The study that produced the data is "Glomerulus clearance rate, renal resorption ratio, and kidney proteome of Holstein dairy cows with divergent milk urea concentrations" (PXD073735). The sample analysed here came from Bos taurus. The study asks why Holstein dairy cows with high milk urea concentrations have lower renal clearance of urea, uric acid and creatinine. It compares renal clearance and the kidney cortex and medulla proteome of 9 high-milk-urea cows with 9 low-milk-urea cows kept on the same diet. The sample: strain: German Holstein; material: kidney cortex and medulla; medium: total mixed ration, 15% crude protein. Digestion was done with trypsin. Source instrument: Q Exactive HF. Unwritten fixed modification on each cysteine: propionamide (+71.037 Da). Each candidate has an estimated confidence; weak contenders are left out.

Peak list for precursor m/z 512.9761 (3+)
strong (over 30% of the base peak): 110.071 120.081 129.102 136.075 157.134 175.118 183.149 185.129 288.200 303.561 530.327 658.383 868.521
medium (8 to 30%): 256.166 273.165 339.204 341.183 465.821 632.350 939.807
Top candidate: ALALNSVPLQLELR - firm
Modified residues: none; Molecular formula: C69H121N19O20; Monoisotopic mass: 1535.9035 Da; Mass error: +1.9 ppm; Intensity explained: 53%; Backbone bonds with an ion: 7 of 13; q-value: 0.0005
Identified fragments:
175.12  y1 +R
288.20  y2 +L
530.33  y4 +LE
658.38  y5 +Q
868.52  y7 +PL
185.13  b2 +AL
256.17  b3 +A
157.13  a2
339.20  int PLQ